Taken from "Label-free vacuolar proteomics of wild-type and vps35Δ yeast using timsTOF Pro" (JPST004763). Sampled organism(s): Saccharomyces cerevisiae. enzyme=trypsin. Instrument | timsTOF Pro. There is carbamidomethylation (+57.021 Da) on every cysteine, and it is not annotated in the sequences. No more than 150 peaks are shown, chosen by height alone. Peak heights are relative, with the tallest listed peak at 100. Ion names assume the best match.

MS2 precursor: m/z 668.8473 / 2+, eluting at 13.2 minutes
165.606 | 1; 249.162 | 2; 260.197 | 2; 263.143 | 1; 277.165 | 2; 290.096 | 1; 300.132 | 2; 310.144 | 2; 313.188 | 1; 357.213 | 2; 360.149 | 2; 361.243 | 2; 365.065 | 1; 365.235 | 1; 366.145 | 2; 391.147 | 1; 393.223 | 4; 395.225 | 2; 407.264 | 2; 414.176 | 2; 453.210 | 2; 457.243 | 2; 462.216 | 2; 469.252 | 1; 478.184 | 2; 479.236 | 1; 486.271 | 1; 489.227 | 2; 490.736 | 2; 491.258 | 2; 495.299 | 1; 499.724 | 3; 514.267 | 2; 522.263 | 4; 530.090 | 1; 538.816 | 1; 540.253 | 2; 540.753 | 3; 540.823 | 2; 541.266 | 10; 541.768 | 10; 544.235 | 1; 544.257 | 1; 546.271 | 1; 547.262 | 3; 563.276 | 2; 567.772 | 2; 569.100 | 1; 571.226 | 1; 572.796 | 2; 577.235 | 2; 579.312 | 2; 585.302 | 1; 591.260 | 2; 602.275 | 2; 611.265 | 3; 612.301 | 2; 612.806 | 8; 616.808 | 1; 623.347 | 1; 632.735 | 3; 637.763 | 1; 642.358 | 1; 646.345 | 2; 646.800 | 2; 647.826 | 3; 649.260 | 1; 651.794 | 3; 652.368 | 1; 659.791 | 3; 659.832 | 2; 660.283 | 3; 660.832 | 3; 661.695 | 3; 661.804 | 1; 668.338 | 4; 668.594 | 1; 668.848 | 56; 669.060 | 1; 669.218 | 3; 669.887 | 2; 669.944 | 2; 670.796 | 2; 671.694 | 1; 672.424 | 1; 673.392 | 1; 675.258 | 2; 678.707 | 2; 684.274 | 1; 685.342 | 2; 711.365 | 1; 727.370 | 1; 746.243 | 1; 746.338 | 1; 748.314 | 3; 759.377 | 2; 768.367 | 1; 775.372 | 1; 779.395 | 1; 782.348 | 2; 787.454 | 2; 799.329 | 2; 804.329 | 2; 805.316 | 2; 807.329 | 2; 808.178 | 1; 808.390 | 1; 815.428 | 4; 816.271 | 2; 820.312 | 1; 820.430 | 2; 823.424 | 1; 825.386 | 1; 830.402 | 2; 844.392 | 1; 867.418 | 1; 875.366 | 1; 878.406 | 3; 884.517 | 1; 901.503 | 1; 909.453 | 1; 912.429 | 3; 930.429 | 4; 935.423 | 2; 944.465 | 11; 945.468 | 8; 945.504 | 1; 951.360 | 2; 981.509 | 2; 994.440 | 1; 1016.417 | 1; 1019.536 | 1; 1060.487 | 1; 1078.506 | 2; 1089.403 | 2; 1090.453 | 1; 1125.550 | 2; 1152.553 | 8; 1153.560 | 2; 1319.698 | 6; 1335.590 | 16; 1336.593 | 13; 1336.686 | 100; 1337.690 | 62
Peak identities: 260.20: y2 +LK; 407.26: y3 +F; 652.37: y6 +TGS; 815.43: y7 +Y; 944.47: y8 +E; 541.27: y9^2 +H; 1152.55: y10 +A; 612.30: y11^2 +A; 393.22: b4; 522.26: b5 +E; 685.34: b6 +Y; 930.43: b9 +TGS; 567.77: y10-H2O^2; 768.37: b7-H2O; 825.39: b8-H2O; 912.43: b9-H2O; 659.83: parent-H2O^2; 668.85: parent^2; 1336.69: parent; 541.77: y9^2+i; 945.47: y8+i; 1153.56: y10+i; 1337.69: parent+i
Proposed peptides: {"IAAHEYTGSFLK": "very high, 99%"}
Modifications: none | Mass error: -1.7 ppm | Share of listed intensity explained: 57% | Cleavages seen: 8 of 11 | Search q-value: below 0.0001 | From protein: N-acetyltransferase SLI1 (SLI1, P53304) | Position in protein: 284-295 | Protein's organism: Saccharomyces cerevisiae | Neutral mass: 1335.680 Da | Residues whose order the peaks leave open: T7-S9, L11-K12